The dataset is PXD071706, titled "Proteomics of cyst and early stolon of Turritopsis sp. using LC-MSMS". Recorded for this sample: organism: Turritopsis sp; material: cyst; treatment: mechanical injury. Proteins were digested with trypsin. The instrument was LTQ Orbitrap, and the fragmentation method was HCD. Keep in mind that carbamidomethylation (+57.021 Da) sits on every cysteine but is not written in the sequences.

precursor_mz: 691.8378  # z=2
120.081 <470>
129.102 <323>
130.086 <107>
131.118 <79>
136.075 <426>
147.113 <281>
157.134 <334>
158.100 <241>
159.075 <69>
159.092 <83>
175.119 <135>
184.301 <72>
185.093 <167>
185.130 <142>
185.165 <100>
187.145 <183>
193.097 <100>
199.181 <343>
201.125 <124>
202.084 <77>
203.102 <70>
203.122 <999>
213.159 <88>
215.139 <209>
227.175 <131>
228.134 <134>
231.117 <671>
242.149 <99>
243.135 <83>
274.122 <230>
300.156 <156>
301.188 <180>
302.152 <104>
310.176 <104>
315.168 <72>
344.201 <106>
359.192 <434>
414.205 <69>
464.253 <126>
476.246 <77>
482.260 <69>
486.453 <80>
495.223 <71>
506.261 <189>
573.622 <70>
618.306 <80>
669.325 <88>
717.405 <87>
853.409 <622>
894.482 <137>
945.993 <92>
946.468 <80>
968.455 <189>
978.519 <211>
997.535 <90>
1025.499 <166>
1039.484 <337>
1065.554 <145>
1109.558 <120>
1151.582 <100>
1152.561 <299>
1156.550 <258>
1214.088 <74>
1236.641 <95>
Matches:
* MVIADPSYFPN[Deamidated]K: secure, 98%
Modifications: deamidation on N11
Formula: C64H95N13O19S
Monoisotopic mass: 1381.6588 Da
Mass error: +1.6 ppm
Explained intensity: 55%
Bonds covered: 7 of 11
Measured neutral mass: 1381.661 Da
What each peak is: 120.081 [Imm-F] | 129.102 [y1-H2O] | 130.086 [y1-NH3] | 136.075 [Imm-Y] | 147.113 [y1] | 157.134 [IA-CO internal] | 185.093 [PS internal] | 185.130 [IA internal] | 185.165 [VI-CO internal] | 203.122 [a2] | 213.159 [VI internal] | 231.117 [b2] | 300.156 [IAD internal] | 344.201 [b3] | 359.192 [y3] | 495.223 [PSYF internal] | 506.261 [y4] | 669.325 [y5] | 853.409 [y7] | 1039.484 [y9] | 1152.561 [y10]